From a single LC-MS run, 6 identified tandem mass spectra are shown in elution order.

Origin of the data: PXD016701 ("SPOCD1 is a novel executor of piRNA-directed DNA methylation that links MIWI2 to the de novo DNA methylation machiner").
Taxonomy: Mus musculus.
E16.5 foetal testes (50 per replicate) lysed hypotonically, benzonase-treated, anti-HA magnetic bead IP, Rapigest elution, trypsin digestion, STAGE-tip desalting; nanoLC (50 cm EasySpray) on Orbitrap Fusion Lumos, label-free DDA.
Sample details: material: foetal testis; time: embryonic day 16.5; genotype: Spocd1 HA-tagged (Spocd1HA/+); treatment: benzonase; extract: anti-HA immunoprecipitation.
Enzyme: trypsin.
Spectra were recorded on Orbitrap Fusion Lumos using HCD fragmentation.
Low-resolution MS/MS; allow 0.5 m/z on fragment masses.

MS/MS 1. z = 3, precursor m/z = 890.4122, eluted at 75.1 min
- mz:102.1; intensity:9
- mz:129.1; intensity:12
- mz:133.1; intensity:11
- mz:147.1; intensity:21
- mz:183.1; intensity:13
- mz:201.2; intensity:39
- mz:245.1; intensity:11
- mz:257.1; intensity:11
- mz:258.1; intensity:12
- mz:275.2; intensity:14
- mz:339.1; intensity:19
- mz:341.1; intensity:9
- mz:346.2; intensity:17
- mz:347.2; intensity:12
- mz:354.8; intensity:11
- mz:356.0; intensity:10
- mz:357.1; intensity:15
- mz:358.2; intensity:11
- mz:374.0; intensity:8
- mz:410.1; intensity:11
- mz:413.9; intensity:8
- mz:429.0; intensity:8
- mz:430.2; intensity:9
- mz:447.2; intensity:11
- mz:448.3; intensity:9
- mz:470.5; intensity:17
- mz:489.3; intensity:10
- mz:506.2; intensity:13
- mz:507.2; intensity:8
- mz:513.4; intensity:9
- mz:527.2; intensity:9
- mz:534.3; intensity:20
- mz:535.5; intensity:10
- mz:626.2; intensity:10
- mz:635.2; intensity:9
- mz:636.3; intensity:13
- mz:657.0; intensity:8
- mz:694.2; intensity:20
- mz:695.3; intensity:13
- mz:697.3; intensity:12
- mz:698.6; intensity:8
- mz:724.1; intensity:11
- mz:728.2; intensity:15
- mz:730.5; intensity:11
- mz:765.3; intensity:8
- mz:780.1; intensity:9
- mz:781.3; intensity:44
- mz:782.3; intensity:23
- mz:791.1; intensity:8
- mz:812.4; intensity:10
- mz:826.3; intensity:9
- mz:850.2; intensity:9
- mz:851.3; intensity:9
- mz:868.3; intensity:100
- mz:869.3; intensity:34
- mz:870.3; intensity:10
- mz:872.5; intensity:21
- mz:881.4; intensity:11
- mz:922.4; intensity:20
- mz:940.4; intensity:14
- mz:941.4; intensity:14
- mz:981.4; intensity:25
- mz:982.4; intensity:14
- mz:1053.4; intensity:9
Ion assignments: y1 +K = 147.1, y2 +Q = 275.2, y3 +A = 346.2, y4 +T = 447.2, y5 +S = 534.3, y6 +C(+57.02) = 694.2, y7 +S = 781.3, y8 +S = 868.3, y9 +L = 981.4, y13²⁺ = 728.2, b3 +EVQ = 357.1, b6 +ALR = 697.3, b7 +D = 812.4, b8 +Q = 940.4, b9 +L = 1053.4, b9²⁺ = 527.2, b13²⁺ = 780.1, y2-H2O = 257.1, y2-NH3 = 258.1, y4-NH3 = 430.2, y8-NH3 = 851.3, b3-H2O = 339.1, b4-H2O = 410.1, b8-H2O = 922.4, a2 = 201.2, y7 M+1 = 782.3, y8 M+1 = 869.3, y9 M+1 = 982.4
Peptide call: EVQALRDQLC(+57.02)TEDELSSC(+57.02)STAQK at M+1 [0.99]
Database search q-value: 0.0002 | From protein: Fanconi anemia core complex-associated protein 100 (Faap100, A2ACJ2)

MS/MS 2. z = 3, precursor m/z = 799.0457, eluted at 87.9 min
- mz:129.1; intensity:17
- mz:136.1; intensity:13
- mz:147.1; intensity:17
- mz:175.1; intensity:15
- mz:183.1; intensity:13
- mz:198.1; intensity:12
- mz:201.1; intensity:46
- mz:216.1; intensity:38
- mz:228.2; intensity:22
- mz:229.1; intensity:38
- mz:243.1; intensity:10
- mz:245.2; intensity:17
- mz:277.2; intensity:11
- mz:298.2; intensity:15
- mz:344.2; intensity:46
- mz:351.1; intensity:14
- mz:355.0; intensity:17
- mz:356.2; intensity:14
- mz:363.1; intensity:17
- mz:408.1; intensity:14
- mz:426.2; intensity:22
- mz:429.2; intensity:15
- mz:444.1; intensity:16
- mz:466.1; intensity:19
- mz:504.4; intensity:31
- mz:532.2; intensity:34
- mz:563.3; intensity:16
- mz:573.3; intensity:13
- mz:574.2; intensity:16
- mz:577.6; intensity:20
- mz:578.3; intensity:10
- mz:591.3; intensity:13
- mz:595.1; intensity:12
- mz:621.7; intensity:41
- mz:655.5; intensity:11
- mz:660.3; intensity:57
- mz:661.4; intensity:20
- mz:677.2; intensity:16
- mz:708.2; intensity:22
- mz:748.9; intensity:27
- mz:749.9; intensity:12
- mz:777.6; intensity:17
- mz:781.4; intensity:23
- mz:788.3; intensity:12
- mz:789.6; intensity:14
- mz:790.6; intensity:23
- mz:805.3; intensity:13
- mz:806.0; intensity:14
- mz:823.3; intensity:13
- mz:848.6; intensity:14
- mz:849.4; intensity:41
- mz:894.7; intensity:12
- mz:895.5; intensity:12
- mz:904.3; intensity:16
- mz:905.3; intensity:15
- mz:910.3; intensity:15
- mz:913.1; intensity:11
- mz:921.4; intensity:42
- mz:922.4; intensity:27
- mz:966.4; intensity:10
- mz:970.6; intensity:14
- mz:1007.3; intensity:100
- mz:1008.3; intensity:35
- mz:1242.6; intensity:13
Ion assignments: y1 +K = 147.1, y3 +GF = 351.1, y4 +N(+0.98) = 466.1, y5 +P = 563.3, y6 +P = 660.3, y7 +K = 788.3, y10²⁺ +C(+57.02)AQ = 574.2, y13²⁺ +ADY = 748.9, y14²⁺ +L = 805.3, y16²⁺ +QS = 913.1, b2 +LD = 229.1, b3 +D = 344.2, y1-H2O = 129.1, y2-NH3 = 277.2, a2 = 201.1, a4 = 429.2, imm(Y) = 136.1, y6 M+1 = 661.4
Peptide call: LDDLNQSLADYC(+57.02)AQKPPN(+0.98)GFK [0.98]
Precursor error: -0.4 ppm | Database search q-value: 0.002 | From protein: Tudor domain-containing protein 1 (Tdrd1, Q99MV1)

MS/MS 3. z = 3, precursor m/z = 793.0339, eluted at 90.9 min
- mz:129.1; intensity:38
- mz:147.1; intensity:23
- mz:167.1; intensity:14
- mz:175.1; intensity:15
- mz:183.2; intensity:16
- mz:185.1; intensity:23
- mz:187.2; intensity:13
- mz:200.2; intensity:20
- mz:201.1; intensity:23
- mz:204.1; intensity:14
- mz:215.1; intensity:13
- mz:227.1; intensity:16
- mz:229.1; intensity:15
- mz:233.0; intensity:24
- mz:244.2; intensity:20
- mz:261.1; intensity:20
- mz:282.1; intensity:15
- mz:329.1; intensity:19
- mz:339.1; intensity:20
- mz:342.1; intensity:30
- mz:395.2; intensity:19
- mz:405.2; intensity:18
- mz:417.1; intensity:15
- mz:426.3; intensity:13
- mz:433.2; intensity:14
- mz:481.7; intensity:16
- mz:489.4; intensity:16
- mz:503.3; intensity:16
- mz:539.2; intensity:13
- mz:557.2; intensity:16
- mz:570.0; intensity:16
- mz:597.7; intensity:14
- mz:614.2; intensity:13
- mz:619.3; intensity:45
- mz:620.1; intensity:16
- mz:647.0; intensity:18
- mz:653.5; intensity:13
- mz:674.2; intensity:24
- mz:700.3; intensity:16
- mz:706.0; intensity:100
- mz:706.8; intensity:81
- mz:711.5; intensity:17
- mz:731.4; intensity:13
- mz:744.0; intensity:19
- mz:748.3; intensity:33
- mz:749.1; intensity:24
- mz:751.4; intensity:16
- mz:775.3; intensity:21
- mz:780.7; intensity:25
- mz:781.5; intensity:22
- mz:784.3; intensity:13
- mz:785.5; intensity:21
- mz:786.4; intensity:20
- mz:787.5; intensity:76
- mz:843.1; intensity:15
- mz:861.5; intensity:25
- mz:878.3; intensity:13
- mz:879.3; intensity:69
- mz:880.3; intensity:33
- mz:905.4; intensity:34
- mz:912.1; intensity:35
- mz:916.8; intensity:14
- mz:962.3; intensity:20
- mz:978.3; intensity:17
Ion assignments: y1 +R = 175.1, y3 +TE = 405.2, y5 +VD = 619.3, y6 +E = 748.3, y7 +M = 879.3, y8 +V = 978.3, y18³⁺ = 706.0, b2 +EM = 261.1, a2 = 233.0, y5 M+1 = 620.1, y7 M+1 = 880.3
Peptide call: EMPPSEKTPLQC(+57.02)VMEVDTER at M+1 [0.85]
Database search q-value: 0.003 | From protein: ATP-binding cassette sub-family F member 2 (Abcf2, Q99LE6)

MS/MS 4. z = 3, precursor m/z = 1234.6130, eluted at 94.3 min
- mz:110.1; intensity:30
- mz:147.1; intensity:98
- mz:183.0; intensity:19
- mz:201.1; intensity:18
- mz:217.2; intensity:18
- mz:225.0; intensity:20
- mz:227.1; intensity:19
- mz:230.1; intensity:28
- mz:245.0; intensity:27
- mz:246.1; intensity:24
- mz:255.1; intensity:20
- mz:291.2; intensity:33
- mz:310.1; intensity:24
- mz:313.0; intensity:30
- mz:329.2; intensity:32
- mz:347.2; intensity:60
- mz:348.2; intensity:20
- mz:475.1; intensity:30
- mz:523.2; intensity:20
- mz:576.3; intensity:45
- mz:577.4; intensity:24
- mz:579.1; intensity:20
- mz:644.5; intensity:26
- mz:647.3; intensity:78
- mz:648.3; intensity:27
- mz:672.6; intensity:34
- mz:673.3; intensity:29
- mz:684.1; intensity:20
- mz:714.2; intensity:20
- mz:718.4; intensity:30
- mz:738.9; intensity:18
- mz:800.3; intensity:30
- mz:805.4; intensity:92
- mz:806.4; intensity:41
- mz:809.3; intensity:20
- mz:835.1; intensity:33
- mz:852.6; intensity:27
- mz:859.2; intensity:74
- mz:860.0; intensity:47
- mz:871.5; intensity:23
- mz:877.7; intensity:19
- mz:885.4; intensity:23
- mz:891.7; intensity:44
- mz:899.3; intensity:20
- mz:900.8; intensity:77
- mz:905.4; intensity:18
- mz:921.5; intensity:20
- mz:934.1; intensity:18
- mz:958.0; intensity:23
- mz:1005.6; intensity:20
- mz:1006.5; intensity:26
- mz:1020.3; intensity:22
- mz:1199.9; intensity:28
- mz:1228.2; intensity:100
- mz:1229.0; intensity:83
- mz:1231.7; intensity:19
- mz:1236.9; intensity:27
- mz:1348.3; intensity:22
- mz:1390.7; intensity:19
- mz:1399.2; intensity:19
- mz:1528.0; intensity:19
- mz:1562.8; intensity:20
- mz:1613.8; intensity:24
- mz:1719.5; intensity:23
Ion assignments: y1 +K = 147.1, y2 +V = 246.1, y3 +T = 347.2, y4 +Q = 475.1, y5 +T = 576.3, y7 +AA = 718.4, y8 +S = 805.4, y10 +TV = 1005.6, y12 +PE = 1231.7, y17²⁺ = 900.8, y18²⁺ +D = 958.0, b2 +ML = 245.0, b11²⁺ = 644.5, b12²⁺ +G = 673.3, b21²⁺ = 1199.9, b21³⁺ = 800.3, b24²⁺ +APE = 1348.3, b24³⁺ = 899.3, b29²⁺ = 1562.8, y3-H2O = 329.2, b2-H2O = 227.1, b5 or y6 = 647.3, precursor-H2O³⁺ = 1228.2, imm(H) = 110.1, y8 M+1 = 806.4
Peptide call: MLMDRPTQSNIGIQTVDHSLC(+57.02)APETVSAATQTVK at M+2 [0.85]
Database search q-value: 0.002

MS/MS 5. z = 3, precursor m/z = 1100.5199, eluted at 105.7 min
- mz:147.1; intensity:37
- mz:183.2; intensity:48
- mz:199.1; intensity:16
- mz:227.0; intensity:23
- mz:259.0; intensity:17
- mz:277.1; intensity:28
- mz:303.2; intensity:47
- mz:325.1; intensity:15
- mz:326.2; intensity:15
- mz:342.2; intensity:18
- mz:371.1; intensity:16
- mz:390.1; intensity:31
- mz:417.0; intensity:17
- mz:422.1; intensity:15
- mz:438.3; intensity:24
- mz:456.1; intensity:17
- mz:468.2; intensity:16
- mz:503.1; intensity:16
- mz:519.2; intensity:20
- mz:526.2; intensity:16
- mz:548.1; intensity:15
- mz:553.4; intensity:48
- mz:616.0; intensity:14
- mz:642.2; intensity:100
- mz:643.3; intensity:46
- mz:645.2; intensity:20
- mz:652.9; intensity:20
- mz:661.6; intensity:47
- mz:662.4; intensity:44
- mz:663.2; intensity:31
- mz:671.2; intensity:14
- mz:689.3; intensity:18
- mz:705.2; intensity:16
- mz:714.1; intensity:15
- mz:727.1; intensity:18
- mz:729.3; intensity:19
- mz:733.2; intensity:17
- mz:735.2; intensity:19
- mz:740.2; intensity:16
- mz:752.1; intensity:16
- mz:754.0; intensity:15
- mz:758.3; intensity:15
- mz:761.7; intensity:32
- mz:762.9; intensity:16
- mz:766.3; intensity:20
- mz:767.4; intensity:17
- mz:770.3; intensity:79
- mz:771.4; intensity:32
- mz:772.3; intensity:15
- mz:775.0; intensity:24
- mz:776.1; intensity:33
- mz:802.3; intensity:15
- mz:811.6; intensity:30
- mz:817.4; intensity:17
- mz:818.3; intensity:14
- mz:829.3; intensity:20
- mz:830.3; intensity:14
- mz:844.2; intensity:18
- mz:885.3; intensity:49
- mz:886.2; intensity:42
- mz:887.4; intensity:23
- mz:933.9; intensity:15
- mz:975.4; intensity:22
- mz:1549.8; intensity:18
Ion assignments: y2 +QR = 303.2, y5 +PLE = 642.2, y7 +GA = 770.3, y8 +D = 885.3, y15²⁺ = 775.0, b2 +M(+15.99)E = 277.1, b3 +L = 390.1, b4 +E = 519.2, b7 +QGL = 817.4, b9 +SA = 975.4, b2-H2O = 259.0, y5 M+1 = 643.3, y7 M+1 = 771.4
Peptide call: M(+15.99)ELEQGLSAPANSC(+57.02)ASSPEPLGGLDGAPLEQR at M+2 [0.90]
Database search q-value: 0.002 | From protein: SPOC domain-containing protein 1 (Spocd1, B1ASB6)

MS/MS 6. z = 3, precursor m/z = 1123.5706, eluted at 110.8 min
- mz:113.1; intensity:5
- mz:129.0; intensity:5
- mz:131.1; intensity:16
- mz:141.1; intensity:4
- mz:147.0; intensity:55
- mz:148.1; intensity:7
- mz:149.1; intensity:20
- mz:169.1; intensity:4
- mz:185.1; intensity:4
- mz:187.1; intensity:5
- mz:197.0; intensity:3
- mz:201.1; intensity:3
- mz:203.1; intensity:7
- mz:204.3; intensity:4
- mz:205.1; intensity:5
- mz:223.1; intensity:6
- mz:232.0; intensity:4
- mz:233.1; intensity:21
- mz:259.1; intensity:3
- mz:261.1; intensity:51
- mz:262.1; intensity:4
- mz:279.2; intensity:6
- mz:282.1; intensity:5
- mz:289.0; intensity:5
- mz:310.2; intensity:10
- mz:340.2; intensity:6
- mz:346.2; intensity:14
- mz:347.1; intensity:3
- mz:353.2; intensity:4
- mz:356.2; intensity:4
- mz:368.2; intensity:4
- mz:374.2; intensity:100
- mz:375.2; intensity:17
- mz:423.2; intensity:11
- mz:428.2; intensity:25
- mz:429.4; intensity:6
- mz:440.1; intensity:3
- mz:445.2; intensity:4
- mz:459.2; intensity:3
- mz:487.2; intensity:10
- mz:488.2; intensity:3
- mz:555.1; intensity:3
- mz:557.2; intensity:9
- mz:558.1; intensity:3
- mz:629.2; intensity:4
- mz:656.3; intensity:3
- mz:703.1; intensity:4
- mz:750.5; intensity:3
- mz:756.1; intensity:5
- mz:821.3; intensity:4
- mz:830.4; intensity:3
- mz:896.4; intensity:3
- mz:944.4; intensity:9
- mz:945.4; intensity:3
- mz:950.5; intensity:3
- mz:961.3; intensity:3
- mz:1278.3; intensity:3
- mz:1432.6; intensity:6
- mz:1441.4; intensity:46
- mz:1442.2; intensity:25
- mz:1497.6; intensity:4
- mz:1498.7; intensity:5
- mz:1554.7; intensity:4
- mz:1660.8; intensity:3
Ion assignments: y2 +GR = 232.0, y4 +PV = 428.2, y5 +E = 557.2, y5²⁺ = 279.2, y6 +V = 656.3, y8 +C(+57.02)Q = 944.4, y16 = 1660.8, y25²⁺ = 1278.3, y29²⁺ = 1441.4, y30²⁺ +L = 1497.6, y31²⁺ +L = 1554.7, b2 +M(+15.99)L = 261.1, b2²⁺ = 131.1, b3 +L = 374.2, b4 +L = 487.2, b3-H2O = 356.2, a2 = 233.1, a3 = 346.2, a4 = 459.2, b3 M+1 = 375.2, y4 M+1 = 429.4, b4 M+1 = 488.2, y5 M+1 = 558.1, y8 M+1 = 945.4
Peptide call: M(+15.99)LLLPSAAEGQGTAITHALTSASSVC(+57.02)QVEPVGR at M+1 [0.90]
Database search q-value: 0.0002 | From protein: DnaJ homolog subfamily C member 2 (Dnajc2, P54103)